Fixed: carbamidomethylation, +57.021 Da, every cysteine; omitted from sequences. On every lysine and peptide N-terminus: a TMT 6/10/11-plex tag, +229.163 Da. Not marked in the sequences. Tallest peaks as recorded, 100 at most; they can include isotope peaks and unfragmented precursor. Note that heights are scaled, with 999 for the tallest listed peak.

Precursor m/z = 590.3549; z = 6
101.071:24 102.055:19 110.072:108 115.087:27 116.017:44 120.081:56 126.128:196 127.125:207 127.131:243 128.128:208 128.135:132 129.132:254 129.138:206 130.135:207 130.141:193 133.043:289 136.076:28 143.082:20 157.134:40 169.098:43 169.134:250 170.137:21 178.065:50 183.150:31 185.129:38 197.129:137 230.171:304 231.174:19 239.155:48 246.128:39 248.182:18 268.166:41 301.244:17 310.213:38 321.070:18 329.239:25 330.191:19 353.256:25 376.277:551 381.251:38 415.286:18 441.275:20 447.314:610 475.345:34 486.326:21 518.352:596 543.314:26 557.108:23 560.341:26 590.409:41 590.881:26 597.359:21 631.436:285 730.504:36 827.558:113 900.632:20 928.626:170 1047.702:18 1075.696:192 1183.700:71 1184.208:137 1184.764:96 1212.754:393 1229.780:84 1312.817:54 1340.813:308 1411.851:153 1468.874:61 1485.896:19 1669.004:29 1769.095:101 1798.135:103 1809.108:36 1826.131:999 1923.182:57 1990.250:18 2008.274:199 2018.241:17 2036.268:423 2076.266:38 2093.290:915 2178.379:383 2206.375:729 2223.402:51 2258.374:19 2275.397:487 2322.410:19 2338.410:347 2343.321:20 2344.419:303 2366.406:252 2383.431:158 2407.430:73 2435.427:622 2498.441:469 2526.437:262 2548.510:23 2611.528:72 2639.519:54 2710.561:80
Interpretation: VLKEFHQAGKPIGLCCIAPVLAAK
Certainty: confident
Alternatives: none
Calculated mass: 3536.0910 Da; Share of listed intensity explained: 83%; Taxon: Homo sapiens; Observed mass: 3536.086 Da; Stretches of unproven order: L2-E4
Fragment matches: 101.071 = imm. Q, 102.055 = imm. E, 110.072 = imm. H, 115.087 = internal AA-CO, 120.081 = imm. F, 126.128 = tag reporter, 127.125 = tag reporter, 127.131 = tag reporter, 128.128 = tag reporter, 128.135 = tag reporter, 129.132 = tag reporter, 129.138 = tag reporter, 130.135 = tag reporter, 130.141 = tag reporter, 133.043 = imm. C(cam), 143.082 = internal AA, 157.134 = internal IA-CO, 169.098 = internal AP, 169.134 = internal PV-CO, 170.137 = internal PV-CO isotope, 185.129 = internal IA, 197.129 = internal PV, 230.171 = intact tag, 231.174 = intact tag isotope, 268.166 = internal PIG, 301.244 = a1, 310.213 = internal PVL, 321.070 = internal CC, 329.239 = b1, 376.277 = y1, 381.251 = internal PIGL, 415.286 = internal GK, 447.314 = y2, 486.326 = internal AGK, 518.352 = y3, 631.436 = y4, 730.504 = y5, 827.558 = y6, 900.632 = a4, 928.626 = b4, 1047.702 = a5, 1075.696 = b5, 1183.700 = b15++, 1184.208 = b15++ isotope, 1184.764 = a6, 1212.754 = b6, 1312.817 = a7, 1340.813 = b7, 1411.851 = b8, 1468.874 = b9, 1798.135 = a10, 1809.108 = b10-NH3, 1826.131 = b10, 1923.182 = b11, 2008.274 = a12, 2018.241 = b12-H2O, 2036.268 = b12, 2076.266 = b13-NH3, 2093.290 = b13, 2178.379 = a14, 2206.375 = b14, 2338.410 = a15, 2366.406 = b15, 2498.441 = a16, 2526.437 = b16, 2611.528 = a17, 2639.519 = b17, 2710.561 = b18

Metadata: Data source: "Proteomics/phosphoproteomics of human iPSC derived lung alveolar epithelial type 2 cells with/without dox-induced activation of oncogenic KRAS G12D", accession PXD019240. organism=Homo sapiens. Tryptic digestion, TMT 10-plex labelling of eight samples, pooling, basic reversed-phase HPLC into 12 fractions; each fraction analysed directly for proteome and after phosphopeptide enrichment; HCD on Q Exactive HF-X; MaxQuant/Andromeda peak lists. The sample: strain: iPSC line with NKX2-1 GFP and SFTPC tdTomato reporters; material: iPSC-derived alveolar epithelial type 2 cells; genotype: doxycycline-inducible KRAS G12D in AAVS1; extract: whole proteome; tmt mix: doxycycline vs vehicle. Digested with trypsin. The peptides were measured on Q Exactive HF-X. Processing: isotope clusters collapsed and converted to charge 1; other peaks left as measured.